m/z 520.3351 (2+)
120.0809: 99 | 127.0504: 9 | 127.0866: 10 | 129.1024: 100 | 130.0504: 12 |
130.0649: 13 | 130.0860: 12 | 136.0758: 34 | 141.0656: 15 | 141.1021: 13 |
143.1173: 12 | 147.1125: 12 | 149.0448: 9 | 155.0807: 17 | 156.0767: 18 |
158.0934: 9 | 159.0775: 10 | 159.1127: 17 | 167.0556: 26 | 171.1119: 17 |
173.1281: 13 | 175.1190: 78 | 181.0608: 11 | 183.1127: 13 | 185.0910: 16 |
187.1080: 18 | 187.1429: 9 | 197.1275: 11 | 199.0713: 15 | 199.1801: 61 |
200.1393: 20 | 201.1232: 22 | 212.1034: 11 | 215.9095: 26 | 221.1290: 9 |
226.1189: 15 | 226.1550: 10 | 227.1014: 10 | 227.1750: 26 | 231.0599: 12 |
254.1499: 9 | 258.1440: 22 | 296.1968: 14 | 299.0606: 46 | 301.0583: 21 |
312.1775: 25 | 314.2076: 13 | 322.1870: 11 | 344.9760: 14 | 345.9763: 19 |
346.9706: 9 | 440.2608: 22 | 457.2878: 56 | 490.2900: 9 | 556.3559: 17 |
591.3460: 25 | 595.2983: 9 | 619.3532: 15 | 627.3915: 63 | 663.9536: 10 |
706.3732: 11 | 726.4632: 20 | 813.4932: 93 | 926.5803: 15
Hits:
1. ILSVAVPGKR [low, 50%]
2. LLSVAVPGKR [low, 50%]
The sequence fits with Ile and with Leu.
Measured neutral mass: 1038.656 Da
Fragment matches (top candidate): 175.1190 -> y1, 457.2878 -> y4, 556.3559 -> y5, 627.3915 -> y6, 726.4632 -> y7, 813.4932 -> y8, 926.5803 -> y9, 227.1750 -> b2, 314.2076 -> b3, 158.0934 -> y1-NH3, 440.2608 -> y4-NH3, 296.1968 -> b3-H2O, 199.1801 -> a2, 254.1499 -> int(VPG), 258.1440 -> int(SVA)

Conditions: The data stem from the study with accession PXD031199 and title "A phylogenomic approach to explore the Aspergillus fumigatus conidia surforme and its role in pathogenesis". Sample details: material: conidial surface peptides (trypsin shaving); medium: potato dextrose agar. The digestion used trypsin. Acquired on Q Exactive HF.